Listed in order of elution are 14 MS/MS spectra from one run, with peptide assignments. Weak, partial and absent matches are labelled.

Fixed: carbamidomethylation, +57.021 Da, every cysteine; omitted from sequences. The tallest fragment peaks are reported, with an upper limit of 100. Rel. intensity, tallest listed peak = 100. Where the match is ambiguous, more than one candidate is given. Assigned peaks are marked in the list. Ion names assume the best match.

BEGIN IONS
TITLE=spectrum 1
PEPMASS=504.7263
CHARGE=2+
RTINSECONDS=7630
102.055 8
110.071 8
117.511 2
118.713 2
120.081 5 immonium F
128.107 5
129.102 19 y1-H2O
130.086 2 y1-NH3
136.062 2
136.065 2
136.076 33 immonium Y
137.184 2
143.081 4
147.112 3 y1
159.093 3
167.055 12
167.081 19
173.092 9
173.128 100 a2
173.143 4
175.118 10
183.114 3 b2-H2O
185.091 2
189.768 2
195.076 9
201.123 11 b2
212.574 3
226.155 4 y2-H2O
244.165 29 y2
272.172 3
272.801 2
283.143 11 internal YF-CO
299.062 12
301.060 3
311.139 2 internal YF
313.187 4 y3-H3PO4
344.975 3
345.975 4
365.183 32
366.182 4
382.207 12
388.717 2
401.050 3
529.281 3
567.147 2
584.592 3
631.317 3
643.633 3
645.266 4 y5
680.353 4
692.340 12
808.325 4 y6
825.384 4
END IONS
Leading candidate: SIYFSS[Phospho]PK
Conf.: 0.95
Competing matches: none
Mods: phosphorylation on S6
Taxon: Homo sapiens
Measured neutral mass: 1007.438 Da
Order taken from the database: S1-I2, F4-S6

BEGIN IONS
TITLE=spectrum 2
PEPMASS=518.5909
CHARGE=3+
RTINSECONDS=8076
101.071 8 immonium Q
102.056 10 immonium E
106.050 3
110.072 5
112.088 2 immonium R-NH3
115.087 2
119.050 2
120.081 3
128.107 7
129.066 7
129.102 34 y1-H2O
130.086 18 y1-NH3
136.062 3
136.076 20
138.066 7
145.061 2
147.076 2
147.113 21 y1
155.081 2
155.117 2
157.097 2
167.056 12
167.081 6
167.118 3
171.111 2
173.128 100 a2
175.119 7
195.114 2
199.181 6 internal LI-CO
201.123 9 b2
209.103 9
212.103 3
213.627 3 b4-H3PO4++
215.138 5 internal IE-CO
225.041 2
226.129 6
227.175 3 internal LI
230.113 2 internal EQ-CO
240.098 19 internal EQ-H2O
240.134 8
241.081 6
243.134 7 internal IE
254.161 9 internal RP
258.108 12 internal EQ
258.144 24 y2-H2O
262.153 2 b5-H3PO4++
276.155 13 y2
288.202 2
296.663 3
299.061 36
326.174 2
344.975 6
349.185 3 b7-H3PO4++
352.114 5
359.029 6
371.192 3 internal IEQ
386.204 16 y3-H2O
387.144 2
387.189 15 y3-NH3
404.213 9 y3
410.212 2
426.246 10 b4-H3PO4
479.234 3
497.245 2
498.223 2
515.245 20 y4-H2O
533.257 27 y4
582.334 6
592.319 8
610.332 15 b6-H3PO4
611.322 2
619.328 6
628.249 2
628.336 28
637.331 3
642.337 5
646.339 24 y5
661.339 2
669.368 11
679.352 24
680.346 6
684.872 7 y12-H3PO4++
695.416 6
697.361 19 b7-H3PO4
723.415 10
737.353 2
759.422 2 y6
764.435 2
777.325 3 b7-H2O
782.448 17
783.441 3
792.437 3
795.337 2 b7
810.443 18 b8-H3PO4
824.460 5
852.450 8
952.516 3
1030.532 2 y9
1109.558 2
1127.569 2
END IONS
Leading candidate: SLS[Phospho]RPSSLIEQEK
Conf.: 0.95
Competing matches: none
Mods: phosphorylation on S3
Taxon: Homo sapiens
Measured neutral mass: 1552.751 Da
Order taken from the database: S1-L2, S3-R4, P5-S7

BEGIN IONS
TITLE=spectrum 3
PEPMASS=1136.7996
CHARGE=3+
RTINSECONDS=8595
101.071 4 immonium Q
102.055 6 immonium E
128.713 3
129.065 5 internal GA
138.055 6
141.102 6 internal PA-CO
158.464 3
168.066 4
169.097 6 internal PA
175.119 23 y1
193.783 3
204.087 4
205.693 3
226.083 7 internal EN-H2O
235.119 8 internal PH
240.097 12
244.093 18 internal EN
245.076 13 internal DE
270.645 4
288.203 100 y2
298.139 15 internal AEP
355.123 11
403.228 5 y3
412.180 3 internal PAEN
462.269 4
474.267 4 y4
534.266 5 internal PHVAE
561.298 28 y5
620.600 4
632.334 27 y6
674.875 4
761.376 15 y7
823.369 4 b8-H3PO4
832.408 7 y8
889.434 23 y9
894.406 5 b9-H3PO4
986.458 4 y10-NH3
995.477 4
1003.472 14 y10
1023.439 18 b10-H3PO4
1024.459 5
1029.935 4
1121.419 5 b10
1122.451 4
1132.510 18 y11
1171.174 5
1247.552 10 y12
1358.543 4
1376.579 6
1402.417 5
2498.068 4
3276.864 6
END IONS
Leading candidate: TAM[Oxidation]ST[Phospho]PHVAEPAENEQDEQDENGAEASADLR
Conf.: 0.60
Competing matches: TAM[Oxidation]S[Phospho]TPHVAEPAENEQDEQDENGAEASADLR (0.30); T[Phospho]AM[Oxidation]STPHVAEPAENEQDEQDENGAEASADLR (0.10)
These differ only in where the modification sits.
Taxon: Homo sapiens
Measured neutral mass: 3407.377 Da

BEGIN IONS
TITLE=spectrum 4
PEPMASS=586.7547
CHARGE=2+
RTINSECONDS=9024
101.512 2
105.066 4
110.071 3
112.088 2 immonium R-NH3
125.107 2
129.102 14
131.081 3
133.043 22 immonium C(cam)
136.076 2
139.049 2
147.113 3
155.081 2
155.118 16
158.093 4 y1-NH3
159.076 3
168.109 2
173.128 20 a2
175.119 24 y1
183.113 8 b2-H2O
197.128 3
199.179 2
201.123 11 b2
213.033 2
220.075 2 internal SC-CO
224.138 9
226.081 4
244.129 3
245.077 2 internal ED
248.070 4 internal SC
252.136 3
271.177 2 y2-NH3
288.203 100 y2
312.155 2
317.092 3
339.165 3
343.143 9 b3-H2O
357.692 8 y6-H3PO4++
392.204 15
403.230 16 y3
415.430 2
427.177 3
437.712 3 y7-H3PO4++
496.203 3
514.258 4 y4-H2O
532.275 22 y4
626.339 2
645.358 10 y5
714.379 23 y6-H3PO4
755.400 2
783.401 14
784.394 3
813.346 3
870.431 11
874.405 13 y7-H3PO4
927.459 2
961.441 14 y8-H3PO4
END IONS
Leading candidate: LSCS[Phospho]LEDLR
Conf.: 0.99
Competing matches: none
Mods: phosphorylation on S4
Taxon: Homo sapiens
Measured neutral mass: 1171.495 Da
Order taken from the database: L1-S2, C3-S4

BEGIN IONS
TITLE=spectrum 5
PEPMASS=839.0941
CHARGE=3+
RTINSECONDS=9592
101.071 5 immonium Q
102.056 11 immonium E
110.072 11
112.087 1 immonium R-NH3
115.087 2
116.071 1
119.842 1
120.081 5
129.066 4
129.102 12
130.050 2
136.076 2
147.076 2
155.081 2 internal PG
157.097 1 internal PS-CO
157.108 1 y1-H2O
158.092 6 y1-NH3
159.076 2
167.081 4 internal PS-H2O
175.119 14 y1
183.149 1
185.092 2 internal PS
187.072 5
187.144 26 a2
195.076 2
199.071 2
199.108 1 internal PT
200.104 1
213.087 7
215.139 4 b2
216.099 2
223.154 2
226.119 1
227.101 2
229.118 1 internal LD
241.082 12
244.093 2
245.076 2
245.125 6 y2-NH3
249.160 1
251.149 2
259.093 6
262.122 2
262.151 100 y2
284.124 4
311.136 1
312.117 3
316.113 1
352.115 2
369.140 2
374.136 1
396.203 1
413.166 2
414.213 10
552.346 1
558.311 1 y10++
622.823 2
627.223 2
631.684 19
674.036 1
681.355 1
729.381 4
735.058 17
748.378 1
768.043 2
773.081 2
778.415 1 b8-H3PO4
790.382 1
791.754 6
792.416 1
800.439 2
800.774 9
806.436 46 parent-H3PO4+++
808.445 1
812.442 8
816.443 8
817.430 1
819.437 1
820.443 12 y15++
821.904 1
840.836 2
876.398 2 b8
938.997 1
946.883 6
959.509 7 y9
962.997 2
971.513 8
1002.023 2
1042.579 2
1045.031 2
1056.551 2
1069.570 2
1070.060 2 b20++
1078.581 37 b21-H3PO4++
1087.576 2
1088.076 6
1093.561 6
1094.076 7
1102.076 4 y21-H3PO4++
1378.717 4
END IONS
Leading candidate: TLPSGS[Phospho]PRPGQLERPTSLALDSR
Conf.: 0.50
Competing matches: TLPS[Phospho]GSPRPGQLERPTSLALDSR (0.35)
These differ only in where the modification sits.
Taxon: Homo sapiens
Measured neutral mass: 2514.260 Da

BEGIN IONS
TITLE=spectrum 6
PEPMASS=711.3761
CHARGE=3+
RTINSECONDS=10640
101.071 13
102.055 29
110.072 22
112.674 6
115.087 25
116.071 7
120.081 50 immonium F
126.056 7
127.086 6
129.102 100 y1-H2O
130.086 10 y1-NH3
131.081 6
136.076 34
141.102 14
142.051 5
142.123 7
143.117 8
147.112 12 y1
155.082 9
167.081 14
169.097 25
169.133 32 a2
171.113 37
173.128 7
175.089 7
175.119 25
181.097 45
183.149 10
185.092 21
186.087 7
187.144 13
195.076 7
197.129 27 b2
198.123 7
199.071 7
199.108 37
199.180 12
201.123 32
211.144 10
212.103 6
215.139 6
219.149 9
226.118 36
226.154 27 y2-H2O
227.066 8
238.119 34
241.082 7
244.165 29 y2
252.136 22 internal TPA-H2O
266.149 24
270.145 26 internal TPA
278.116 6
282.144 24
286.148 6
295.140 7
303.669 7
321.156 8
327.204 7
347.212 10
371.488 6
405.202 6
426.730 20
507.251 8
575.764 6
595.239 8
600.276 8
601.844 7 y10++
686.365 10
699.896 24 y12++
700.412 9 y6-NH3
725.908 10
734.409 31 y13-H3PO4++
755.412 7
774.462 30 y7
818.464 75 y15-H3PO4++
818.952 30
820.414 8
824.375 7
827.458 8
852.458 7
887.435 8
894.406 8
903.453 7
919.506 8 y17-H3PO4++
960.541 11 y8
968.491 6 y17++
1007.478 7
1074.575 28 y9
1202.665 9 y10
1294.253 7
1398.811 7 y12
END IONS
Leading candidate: VPTTPAS[Phospho]PVKNWGGFRIPK
Conf.: 0.95
Competing matches: none
Mods: phosphorylation on S7
Taxon: Homo sapiens
Measured neutral mass: 2131.106 Da
Order taken from the database: V1-P2, T3-S7, P8-V9, G13-I17

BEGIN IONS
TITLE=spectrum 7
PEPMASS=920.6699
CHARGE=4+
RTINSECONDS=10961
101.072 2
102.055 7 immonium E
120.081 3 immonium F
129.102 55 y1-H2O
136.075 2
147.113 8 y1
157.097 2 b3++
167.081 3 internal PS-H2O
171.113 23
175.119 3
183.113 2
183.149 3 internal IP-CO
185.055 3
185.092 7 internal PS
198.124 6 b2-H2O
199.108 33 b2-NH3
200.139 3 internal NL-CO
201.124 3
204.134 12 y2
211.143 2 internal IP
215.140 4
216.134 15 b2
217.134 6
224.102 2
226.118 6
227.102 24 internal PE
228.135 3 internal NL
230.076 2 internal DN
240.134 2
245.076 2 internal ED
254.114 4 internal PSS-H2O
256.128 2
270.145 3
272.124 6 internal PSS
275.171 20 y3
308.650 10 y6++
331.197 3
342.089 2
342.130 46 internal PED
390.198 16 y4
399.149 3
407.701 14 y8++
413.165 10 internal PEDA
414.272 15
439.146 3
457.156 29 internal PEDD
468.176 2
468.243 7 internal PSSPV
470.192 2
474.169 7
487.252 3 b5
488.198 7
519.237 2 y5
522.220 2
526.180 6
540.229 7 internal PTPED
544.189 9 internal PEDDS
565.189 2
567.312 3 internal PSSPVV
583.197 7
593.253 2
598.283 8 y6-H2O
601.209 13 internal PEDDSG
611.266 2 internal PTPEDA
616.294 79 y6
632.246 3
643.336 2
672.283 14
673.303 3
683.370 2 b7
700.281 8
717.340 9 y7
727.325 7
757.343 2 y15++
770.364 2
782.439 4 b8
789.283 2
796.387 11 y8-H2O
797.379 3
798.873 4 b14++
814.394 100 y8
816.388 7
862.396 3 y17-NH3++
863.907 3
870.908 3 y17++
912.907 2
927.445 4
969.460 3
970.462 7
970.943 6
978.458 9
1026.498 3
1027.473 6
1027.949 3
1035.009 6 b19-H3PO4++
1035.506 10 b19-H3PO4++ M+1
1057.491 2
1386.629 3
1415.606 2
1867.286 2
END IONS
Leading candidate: SKPSSPVVS[Phospho]EKEFNLDDNIPEDDSGVPTPEDAGK
Conf.: 0.98
Competing matches: none
Mods: phosphorylation on S9
Taxon: Homo sapiens
Measured neutral mass: 3678.650 Da
Order taken from the database: S1-K2, P6-V7, S9-N14, L15-D17, N18-I19, P20-V26

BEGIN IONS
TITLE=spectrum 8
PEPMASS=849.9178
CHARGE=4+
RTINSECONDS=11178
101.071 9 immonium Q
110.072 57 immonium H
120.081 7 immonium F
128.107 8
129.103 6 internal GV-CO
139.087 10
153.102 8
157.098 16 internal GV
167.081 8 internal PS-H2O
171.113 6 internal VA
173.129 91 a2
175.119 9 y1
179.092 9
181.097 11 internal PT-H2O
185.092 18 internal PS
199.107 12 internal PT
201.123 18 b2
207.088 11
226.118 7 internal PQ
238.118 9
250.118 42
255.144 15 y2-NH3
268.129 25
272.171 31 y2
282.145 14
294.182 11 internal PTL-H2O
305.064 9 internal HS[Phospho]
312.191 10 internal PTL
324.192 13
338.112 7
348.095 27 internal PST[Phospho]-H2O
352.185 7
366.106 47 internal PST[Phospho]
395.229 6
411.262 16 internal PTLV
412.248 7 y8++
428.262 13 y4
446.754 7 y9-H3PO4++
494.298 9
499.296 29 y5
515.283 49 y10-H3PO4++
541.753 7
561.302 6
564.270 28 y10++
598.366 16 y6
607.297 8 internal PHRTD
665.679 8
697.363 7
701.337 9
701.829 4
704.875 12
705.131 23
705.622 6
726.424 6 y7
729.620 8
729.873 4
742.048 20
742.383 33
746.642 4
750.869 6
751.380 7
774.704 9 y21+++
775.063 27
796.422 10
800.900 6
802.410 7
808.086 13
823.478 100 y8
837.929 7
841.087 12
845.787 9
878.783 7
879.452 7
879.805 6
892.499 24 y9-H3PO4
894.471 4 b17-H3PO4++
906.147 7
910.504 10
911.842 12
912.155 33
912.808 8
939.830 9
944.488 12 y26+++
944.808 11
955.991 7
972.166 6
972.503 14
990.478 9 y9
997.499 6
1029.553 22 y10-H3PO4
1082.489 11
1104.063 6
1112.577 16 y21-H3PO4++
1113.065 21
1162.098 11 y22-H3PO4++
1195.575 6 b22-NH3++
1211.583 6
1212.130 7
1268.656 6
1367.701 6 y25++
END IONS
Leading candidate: TVPST[Phospho]PTLVVPHRTDGFAEAIHS[Phospho]PQVAGVPR
Conf.: 0.55
Competing matches: TVPS[Phospho]TPTLVVPHRTDGFAEAIHS[Phospho]PQVAGVPR (0.30); TVPSTPT[Phospho]LVVPHRTDGFAEAIHS[Phospho]PQVAGVPR (0.10)
These differ only in where the modification sits.
Taxon: Homo sapiens
Measured neutral mass: 3395.642 Da

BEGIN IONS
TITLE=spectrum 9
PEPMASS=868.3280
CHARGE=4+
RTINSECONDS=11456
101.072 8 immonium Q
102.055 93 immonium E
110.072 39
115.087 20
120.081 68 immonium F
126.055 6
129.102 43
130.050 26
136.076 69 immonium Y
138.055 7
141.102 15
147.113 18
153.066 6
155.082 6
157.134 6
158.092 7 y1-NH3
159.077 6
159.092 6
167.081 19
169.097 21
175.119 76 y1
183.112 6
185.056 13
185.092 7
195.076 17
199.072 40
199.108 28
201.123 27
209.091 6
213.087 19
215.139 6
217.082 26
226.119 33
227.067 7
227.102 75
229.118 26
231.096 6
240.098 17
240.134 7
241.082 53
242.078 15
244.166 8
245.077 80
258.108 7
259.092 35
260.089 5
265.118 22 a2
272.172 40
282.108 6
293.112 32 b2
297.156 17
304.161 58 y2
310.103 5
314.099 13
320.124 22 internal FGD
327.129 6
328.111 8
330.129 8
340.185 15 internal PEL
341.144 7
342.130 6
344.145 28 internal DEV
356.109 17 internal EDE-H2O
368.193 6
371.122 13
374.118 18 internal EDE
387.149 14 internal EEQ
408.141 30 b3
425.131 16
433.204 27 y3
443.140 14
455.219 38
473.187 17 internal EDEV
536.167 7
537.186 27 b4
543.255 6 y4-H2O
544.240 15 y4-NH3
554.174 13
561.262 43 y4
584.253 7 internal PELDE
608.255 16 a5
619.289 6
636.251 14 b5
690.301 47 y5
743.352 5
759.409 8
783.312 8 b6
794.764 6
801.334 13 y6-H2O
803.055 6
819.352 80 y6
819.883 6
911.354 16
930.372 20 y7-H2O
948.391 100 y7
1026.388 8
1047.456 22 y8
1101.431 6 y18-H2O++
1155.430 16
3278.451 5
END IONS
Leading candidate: YEDEVFGDS[Phospho]EPELDEESEDEVEEEQEER
Conf.: 0.55
Competing matches: YEDEVFGDSEPELDEES[Phospho]EDEVEEEQEER (0.35)
These differ only in where the modification sits.
Taxon: Homo sapiens
Measured neutral mass: 3469.283 Da

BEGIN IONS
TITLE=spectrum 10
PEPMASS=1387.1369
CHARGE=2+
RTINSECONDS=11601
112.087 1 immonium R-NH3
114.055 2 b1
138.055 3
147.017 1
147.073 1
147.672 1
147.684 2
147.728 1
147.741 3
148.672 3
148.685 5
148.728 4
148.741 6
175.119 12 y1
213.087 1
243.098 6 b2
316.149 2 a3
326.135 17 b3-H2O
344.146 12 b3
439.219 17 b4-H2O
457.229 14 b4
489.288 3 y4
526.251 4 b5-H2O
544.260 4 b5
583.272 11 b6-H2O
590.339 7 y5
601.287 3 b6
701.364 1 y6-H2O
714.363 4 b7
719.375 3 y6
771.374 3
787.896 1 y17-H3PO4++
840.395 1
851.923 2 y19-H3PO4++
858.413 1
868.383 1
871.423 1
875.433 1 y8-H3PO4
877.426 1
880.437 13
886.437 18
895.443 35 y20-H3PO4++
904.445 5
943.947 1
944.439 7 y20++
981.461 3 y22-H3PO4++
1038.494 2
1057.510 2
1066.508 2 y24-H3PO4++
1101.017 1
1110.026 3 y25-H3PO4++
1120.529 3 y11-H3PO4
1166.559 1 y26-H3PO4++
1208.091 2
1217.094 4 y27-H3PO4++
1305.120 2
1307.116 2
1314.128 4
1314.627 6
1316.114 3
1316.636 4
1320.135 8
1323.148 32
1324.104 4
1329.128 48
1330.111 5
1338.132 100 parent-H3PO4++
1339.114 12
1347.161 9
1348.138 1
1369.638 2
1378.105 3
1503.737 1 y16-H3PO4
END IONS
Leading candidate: [Acetyl]-AETLSGLGDSGAAGAAALSSASS[Phospho]ETGTRR
Conf.: 0.50
Competing matches: [Acetyl]-AETLSGLGDSGAAGAAALSSAS[Phospho]SETGTRR (0.35); [Acetyl]-AETLSGLGDSGAAGAAALSS[Phospho]ASSETGTRR (0.10)
These differ only in where the modification sits.
Taxon: Homo sapiens
Measured neutral mass: 2772.259 Da

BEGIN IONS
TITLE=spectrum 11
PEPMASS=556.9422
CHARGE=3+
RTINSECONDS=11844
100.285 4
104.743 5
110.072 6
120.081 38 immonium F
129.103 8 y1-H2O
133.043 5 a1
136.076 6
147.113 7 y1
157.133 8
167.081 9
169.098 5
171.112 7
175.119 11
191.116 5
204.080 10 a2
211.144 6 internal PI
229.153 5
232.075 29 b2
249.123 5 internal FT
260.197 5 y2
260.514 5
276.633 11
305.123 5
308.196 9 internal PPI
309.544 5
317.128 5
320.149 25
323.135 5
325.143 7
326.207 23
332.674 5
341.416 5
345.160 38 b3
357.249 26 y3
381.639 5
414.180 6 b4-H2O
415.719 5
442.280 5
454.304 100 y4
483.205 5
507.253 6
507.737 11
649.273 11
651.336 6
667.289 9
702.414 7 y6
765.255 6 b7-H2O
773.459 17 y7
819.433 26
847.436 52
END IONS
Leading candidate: CALSS[Phospho]PSLAFTPPIK
Conf.: 0.65
Competing matches: CALSSPS[Phospho]LAFTPPIK (0.20); CALS[Phospho]SPSLAFTPPIK (0.10)
These differ only in where the modification sits.
Taxon: Homo sapiens
Measured neutral mass: 1667.805 Da

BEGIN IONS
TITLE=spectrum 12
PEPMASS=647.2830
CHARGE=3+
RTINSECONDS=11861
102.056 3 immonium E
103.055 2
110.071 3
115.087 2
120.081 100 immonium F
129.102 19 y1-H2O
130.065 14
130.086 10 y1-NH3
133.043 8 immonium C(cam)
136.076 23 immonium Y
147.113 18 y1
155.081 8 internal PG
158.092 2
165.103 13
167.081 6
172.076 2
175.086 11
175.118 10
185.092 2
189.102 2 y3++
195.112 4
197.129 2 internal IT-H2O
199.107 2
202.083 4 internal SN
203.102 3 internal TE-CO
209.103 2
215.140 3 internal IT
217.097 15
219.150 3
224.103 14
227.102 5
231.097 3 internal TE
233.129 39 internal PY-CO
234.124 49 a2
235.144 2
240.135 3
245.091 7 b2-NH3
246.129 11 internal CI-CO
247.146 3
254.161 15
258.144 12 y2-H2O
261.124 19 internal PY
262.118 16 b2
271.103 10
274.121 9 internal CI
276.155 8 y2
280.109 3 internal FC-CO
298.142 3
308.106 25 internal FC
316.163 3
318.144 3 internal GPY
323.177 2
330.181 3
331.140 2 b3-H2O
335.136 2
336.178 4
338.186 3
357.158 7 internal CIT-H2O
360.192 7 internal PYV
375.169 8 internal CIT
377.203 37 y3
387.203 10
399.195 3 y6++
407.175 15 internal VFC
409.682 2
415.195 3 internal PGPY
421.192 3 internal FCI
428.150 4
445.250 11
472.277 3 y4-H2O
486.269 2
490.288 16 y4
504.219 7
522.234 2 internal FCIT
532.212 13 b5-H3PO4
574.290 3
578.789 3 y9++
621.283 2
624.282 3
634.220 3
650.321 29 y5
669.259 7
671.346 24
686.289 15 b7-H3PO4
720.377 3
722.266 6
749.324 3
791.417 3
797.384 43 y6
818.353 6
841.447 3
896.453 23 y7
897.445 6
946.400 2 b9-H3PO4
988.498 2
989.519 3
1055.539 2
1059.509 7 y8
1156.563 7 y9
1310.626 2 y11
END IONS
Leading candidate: NFSNS[Phospho]PGPYVFCITEK
Conf.: 0.90
Competing matches: NFS[Phospho]NSPGPYVFCITEK (0.10)
These differ only in where the modification sits.
Mods: phosphorylation on S5
Taxon: Homo sapiens
Measured neutral mass: 1938.827 Da
Order taken from the database: N1-F2, S3-S5, P6-G7

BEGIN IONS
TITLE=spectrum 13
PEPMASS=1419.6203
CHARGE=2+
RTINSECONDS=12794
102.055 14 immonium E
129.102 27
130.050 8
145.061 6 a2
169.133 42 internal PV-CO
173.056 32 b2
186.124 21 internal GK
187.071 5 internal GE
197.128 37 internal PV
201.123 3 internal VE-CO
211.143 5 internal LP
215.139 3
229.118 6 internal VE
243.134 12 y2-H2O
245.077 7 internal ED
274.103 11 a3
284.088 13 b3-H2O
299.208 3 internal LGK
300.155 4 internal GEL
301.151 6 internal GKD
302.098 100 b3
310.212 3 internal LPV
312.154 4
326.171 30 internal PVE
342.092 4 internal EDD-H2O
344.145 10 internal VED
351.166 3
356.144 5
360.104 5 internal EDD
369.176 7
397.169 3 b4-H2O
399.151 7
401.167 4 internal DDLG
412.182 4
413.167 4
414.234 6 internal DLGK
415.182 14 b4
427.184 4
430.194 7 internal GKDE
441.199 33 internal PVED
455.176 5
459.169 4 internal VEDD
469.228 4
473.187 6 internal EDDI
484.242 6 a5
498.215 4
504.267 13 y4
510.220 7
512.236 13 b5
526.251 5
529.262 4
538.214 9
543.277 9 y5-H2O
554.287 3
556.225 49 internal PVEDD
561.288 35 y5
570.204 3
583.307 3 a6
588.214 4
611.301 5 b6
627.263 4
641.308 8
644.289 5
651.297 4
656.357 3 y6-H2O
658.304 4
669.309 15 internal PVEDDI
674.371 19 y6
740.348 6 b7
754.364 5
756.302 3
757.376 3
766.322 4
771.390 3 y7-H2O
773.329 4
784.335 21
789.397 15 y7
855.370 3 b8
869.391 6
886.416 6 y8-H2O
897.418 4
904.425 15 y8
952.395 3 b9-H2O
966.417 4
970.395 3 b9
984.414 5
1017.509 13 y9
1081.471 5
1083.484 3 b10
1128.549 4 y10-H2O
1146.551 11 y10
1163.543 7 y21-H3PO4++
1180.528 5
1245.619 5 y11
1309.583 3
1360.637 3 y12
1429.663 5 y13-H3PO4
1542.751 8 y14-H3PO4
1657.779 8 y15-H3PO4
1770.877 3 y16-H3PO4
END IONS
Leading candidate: DGELPVEDDIDLS[Phospho]DVELDDLGKDEL
Conf.: 0.99
Competing matches: none
Mods: phosphorylation on S13
Taxon: Homo sapiens
Measured neutral mass: 2837.226 Da
Order taken from the database: D1-G2, D11-S13, K22-L25

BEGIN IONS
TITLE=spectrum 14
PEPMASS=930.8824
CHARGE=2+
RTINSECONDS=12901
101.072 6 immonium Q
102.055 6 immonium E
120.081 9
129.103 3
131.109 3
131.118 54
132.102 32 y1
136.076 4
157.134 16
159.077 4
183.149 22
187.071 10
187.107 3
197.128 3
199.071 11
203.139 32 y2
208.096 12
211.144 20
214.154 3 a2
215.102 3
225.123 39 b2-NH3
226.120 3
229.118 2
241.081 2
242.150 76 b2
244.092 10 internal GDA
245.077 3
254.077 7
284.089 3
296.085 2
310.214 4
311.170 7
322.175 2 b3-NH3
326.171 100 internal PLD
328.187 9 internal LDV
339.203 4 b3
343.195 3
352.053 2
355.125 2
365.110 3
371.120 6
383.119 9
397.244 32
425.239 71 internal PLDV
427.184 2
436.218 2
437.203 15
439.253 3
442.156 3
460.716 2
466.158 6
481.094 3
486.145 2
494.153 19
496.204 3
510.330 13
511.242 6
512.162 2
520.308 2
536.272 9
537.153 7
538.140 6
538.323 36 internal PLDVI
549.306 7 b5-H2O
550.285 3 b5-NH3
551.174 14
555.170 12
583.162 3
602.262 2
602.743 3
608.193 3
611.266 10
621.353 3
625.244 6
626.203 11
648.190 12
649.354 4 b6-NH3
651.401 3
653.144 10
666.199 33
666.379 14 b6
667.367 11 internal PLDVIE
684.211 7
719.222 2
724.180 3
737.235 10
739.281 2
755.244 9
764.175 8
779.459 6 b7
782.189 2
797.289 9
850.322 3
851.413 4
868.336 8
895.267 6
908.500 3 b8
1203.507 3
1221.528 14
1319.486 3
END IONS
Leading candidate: LQPLDVIES[Phospho]DS[Phospho]EGDAI
Conf.: 0.90
Competing matches: none
Mods: phosphorylation on S9 and phosphorylation on S11
Taxon: Homo sapiens
Measured neutral mass: 1859.750 Da
Order taken from the database: L1-Q2, L4-V6, S9-D14

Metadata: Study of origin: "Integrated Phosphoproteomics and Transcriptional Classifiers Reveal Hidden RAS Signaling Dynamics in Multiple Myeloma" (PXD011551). organism=Homo sapiens. The sample: health: multiple myeloma; strain: MM.1S; extract: phosphopeptide enrichment (Fe3+-IMAC). The protease here was trypsin. The spectra come from Q Exactive Plus, and fragmentation was by HCD.